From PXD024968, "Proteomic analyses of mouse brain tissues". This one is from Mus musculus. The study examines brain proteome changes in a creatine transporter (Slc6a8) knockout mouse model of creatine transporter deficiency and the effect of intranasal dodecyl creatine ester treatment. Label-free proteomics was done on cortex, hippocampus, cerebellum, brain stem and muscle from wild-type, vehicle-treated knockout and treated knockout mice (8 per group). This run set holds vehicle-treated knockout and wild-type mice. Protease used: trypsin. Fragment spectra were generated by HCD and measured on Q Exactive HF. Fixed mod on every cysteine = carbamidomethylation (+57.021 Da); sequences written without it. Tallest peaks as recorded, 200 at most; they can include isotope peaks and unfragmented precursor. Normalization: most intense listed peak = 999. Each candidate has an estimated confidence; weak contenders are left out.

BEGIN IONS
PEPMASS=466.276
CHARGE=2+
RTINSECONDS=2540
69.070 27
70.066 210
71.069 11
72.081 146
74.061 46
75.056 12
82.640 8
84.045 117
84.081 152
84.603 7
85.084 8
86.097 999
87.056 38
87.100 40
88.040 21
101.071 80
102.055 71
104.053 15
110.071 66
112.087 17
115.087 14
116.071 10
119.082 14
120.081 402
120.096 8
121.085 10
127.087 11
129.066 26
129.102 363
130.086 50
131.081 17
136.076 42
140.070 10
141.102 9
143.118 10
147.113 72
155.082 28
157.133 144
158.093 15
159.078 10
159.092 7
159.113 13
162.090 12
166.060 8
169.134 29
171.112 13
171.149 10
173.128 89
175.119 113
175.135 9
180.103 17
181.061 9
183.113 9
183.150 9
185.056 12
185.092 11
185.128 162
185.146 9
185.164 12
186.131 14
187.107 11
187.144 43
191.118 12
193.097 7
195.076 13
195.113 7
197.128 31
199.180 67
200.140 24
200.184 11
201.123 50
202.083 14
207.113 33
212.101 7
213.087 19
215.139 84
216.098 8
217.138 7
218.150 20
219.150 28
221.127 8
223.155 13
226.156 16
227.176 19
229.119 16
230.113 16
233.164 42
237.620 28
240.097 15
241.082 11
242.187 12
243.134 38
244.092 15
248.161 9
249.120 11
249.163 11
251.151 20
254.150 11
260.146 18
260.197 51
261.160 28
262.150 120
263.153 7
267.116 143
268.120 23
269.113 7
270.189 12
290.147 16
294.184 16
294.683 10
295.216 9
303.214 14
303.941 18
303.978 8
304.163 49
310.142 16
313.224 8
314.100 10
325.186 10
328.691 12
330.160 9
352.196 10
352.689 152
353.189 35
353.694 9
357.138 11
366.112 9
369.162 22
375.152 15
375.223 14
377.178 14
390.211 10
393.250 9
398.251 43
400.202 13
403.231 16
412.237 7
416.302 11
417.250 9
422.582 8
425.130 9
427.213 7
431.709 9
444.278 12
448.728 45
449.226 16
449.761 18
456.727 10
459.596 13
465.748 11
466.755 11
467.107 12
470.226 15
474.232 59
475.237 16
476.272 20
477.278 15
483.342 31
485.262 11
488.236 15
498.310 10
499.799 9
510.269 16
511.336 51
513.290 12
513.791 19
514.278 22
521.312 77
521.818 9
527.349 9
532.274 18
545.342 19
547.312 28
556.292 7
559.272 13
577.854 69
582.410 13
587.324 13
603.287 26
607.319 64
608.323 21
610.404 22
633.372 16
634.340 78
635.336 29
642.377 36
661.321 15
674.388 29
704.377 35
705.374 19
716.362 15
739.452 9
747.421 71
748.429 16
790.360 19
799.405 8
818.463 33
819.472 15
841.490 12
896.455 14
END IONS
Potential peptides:
#1 IALSATDLK: 99%
Chemical formula: C41H74N10O14 | Theoretical neutral mass: 930.5386 Da | Share of listed intensity explained: 34% | Backbone bonds with an ion: 8 of 8 | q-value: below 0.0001 | From protein: Myomesin-1 (Myom1, Q62234) | Residues: 1441-1449 | Precursor neutral mass: 930.537 Da | Order not shown by the fragments: none
Fragment annotation: imm(L/I) (86.097), y1-H2O+ (129.102), b2+ (185.128), imm(K-NH3) (84.081), a2+ (157.133), y6+ (634.340), y1+ (147.113), y7+ (747.421), y2+ (260.197), y1-NH3+ (130.086), imm(T) (74.061), imm(L/I) iso1 (87.100), y8+ (818.463), y5+ (547.312), imm(D) (88.040), y4+ (476.272), y7+ iso1 (748.429), int SATD (375.152), y8+ iso1 (819.472), b2+ iso1 (186.131), y3+ (375.223), y2-H2O+ (242.187), imm(K-NH3) iso1 (85.084)
Looks chimeric with: RIQLVEEELDR, 3+, precursor 467.26. Ions: y1+ (175.119), y2+ (290.147), b3+ (398.251), y3+ (403.231), b4+ (511.336), y4+ (532.274), b5+ (610.404), y6+ (790.360)